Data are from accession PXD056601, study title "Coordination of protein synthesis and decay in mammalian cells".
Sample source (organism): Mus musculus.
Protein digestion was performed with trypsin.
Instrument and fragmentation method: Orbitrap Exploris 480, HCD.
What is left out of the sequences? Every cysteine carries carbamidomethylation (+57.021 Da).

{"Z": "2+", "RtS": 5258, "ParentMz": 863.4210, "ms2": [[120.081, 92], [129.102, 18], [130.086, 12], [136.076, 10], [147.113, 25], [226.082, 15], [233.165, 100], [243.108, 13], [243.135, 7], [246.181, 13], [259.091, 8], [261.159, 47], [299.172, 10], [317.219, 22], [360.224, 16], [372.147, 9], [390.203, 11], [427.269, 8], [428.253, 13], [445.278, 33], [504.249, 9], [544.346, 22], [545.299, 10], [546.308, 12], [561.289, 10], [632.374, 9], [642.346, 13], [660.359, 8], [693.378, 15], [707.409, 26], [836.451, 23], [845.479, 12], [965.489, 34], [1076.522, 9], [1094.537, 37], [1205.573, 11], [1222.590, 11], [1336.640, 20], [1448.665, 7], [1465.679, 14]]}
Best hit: FLENQEQ(deam)EYVQAVK 0.99
Mods: deamidation on Q7
Molecular formula: C77H116N18O27
Theoretical neutral mass: 1724.8257 Da
Precursor error: +1.0 ppm
Share of listed intensity explained: 84%
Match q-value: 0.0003
From protein: Annexin A1 (Anxa1, P10107)
Order taken from the database: F1-L2
Explained peaks: 147.113: y1, 246.181: y2, 317.219: y3, 445.278: y4, 544.346: y5, 707.409: y6, 836.451: y7, 965.489: y8, 1094.537: y9, 1222.590: y10, 1336.640: y11, 1465.679: y12, 261.159: b2, 390.203: b3, 504.249: b4, 129.102: y1-H2O, 130.086: y1-NH3, 427.269: y4-H2O, 428.253: y4-NH3, 1076.522: y9-H2O, 1205.573: y10-NH3, 1448.665: y12-NH3, 233.165: a2, 243.108: int. NQ, 243.135: int. LE, 259.091: int. EQ(deam), 299.172: int. VQA, 120.081: immonium F, 136.076: immonium Y